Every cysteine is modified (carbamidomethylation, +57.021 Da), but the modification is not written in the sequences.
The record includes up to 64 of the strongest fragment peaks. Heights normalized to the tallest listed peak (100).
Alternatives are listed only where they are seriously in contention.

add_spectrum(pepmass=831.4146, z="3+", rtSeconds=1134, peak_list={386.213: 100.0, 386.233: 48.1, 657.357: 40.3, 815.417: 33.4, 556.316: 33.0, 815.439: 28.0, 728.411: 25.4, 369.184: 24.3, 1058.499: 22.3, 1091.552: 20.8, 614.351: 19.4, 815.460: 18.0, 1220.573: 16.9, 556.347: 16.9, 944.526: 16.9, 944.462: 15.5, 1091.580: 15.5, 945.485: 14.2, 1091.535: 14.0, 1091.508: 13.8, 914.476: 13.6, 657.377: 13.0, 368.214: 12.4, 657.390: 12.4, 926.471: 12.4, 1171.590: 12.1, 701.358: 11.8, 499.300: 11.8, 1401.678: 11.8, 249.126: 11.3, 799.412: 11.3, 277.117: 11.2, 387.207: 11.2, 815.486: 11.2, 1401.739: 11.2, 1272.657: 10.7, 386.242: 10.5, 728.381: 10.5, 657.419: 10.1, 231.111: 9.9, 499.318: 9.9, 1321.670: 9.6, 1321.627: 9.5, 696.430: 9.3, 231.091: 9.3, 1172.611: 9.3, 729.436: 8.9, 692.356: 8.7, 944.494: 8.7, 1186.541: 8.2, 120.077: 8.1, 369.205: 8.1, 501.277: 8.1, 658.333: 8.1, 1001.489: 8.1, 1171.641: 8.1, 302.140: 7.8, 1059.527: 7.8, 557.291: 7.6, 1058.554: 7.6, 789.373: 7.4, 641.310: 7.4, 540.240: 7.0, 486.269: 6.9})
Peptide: KTEAALGGADSGLTEFESATGIPNR (very strong)
Formula: C105H170N30O40 | Calculated mass: 2491.2191 Da | Explained intensity: 45%
Peaks accounted for: 386.213 [y3] | 556.316 [y5] | 815.439 [y8] | 728.411 [y7] | 369.184 [y3-NH3] | 1058.499 [b12] | 1091.552 [y10] | 614.351 [b6] | 1220.573 [y11] | 914.476 [b10] | 657.377 [y6] | 926.471 [y9-H2O] | 1171.590 [b13] | 701.358 [b15(2+)] | 499.300 [y4] | 1401.678 [b15] | 277.117 [internal-EF] | 1272.657 [b14] | 728.381 [b8] | 1321.627 [y12] | 944.494 [y9] | 1001.489 [b11]

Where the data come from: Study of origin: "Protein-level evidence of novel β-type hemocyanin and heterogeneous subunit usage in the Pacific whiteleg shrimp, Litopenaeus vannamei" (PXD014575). Source organism: Penaeus vannamei. Conditions of this sample: material: hemolymph. Peptides were produced with trypsin as the protease. Instrument: TripleTOF 5600.